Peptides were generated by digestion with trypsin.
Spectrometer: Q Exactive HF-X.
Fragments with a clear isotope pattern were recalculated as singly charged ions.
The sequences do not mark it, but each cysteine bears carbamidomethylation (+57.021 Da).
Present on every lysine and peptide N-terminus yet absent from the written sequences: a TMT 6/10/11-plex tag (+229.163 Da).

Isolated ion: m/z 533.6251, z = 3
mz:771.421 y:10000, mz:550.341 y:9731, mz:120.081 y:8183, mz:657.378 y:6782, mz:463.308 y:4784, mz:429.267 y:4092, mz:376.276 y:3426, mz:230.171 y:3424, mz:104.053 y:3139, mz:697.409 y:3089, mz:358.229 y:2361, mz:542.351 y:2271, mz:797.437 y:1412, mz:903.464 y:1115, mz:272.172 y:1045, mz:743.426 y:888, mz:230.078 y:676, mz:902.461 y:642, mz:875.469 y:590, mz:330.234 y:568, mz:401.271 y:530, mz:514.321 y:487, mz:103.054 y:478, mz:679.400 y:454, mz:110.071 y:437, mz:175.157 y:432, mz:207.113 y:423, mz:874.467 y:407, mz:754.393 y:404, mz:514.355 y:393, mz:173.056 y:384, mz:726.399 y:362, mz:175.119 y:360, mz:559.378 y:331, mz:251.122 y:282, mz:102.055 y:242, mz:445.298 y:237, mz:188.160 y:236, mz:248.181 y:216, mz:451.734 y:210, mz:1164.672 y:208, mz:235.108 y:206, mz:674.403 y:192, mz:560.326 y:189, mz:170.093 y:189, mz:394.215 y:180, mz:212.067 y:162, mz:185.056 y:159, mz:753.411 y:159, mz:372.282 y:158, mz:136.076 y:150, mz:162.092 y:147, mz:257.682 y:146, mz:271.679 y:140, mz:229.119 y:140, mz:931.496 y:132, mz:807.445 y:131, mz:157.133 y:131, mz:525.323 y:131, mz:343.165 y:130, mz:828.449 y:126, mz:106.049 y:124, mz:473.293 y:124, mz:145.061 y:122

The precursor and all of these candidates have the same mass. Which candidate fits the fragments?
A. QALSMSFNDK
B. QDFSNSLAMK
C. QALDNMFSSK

Answer: C

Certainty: very high
Explained peaks:
104.053,imm(M)
120.081,imm(F)
207.113,FS-CO internal
229.119,LD internal
230.078,DN internal
230.171,tag ion
235.108,FS internal
330.234,a1
358.229,b1
376.276,y1
401.271,a2
429.267,b2
445.298,y2-H2O
463.308,y2
514.355,a3
525.323,b3-NH3
542.351,b3
550.341,y3
657.378,b4
679.400,y4-H2O
697.409,y4
743.426,a5
753.411,b5-H2O
754.393,b5-NH3
771.421,b5
828.449,y5
874.467,a6
902.461,b6